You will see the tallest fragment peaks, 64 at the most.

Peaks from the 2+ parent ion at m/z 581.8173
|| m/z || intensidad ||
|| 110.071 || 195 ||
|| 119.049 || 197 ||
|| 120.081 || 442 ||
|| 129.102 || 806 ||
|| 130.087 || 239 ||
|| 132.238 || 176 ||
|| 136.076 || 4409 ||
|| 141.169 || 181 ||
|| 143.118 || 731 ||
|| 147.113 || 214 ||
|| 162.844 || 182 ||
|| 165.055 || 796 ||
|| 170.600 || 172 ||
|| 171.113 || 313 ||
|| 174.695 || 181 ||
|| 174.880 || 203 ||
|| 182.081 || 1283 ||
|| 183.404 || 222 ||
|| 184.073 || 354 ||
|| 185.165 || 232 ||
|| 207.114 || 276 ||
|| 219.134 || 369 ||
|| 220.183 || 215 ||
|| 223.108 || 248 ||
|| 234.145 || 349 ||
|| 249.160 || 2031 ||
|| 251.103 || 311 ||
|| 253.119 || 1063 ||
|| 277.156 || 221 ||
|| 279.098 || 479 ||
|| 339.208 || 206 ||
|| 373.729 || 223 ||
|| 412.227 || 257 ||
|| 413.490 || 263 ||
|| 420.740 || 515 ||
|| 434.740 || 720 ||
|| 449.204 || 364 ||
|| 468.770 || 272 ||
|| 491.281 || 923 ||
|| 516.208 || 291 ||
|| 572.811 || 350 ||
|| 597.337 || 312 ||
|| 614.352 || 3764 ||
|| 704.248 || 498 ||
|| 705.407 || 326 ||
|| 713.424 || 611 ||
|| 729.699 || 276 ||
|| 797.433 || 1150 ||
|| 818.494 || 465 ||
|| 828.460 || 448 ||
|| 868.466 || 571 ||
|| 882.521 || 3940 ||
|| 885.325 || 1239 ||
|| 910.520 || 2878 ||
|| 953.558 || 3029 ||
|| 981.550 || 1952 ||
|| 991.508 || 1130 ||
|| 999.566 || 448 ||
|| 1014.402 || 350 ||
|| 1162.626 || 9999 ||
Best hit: YSKRVYIAY
How sure: near certain
Error: +1.5 ppm | Share of listed intensity explained: 58% | Bond coverage: 5 of 8 | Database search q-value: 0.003 | From protein: Dolichyl-diphosphooligosaccharide--protein glycosyltransferase subunit STT3B (STT3B, Q8TCJ2) | Position in protein: 286-294 | Taxon: Homo sapiens | Order not shown by the fragments: K3-Y6
Fragment ions: 136.076 = imm(Y), 182.081 = y1, 223.108 = a2, 251.103 = b2, 253.119 = y2, 491.281 = b8²⁺, 572.811 = precursor-H2O²⁺, 797.433 = b6, 882.521 = a7, 910.520 = b7, 953.558 = a8, 981.550 = b8, 999.566 = y8, 1162.626 = precursor

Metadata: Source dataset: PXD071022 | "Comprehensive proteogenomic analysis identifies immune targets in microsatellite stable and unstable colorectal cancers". Organism: Homo sapiens. Recorded for this sample: material: primary tumor tissue (colon); clinical group: colorectal adenocarcinoma; extract: HLA class I peptides (W6/32 immunoprecipitation). Data were acquired on peptides that had not been treated with a protease. Instrument = Orbitrap Ascend.